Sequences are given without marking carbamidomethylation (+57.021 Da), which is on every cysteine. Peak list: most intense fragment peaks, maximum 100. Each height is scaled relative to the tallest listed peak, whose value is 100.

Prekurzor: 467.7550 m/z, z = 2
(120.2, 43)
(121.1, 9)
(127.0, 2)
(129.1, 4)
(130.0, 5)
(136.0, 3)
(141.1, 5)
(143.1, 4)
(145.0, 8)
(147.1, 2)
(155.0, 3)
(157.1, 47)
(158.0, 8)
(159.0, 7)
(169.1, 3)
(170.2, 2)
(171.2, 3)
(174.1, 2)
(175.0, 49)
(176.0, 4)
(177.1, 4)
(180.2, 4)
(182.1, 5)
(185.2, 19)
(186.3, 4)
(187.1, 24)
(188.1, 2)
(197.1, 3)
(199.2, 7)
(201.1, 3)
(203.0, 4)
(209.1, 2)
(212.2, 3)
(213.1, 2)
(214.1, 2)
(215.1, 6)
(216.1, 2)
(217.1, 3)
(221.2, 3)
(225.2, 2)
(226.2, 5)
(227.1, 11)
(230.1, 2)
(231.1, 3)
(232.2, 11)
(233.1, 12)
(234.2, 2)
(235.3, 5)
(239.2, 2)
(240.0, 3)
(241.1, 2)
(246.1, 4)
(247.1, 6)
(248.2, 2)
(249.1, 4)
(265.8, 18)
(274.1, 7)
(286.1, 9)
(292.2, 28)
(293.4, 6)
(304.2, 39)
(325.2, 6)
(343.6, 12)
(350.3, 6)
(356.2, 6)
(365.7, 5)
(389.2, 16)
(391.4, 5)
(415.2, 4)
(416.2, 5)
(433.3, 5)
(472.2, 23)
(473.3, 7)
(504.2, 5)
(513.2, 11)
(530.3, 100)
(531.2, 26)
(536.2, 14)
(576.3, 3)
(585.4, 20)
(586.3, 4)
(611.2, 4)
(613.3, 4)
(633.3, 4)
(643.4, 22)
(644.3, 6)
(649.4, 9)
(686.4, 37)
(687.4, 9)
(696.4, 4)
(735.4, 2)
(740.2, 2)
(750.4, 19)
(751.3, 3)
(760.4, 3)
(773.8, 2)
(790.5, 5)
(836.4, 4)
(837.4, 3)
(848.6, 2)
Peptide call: ALTLM(+15.99)VDR
Probability correct: 0.98
PTMs: oxidation on M5
Precursor error: +0.1 ppm
Backbone bonds with an ion: 5 of 7
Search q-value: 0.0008
Measured neutral mass: 933.495 Da
Peak annotations:
mz,ion
175.0,y1
389.2,y3
536.2,y4
649.4,y5
750.4,y6
185.2,b2
286.1,b3
760.4,b7
157.1,a2
751.3,y6 isotope

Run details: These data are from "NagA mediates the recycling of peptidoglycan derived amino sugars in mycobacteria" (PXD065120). The origin of the sample is Mycolicibacterium smegmatis. Cells grown in 7H9 to OD600 0.8, lysed by lysozyme, bead-beating and sonication; proteins run briefly on SDS-PAGE, in-gel trypsin digestion; nanoLC on Orbitrap Fusion, HCD, label-free. Conditions of this sample: material: whole cells; medium: Middlebrook 7H9; time: mid-exponential phase (OD600 0.8); genotype: nagA deletion mutant. Digested with trypsin. The instrument used was Orbitrap Fusion. Expect fragment mass errors of up to 0.5 m/z.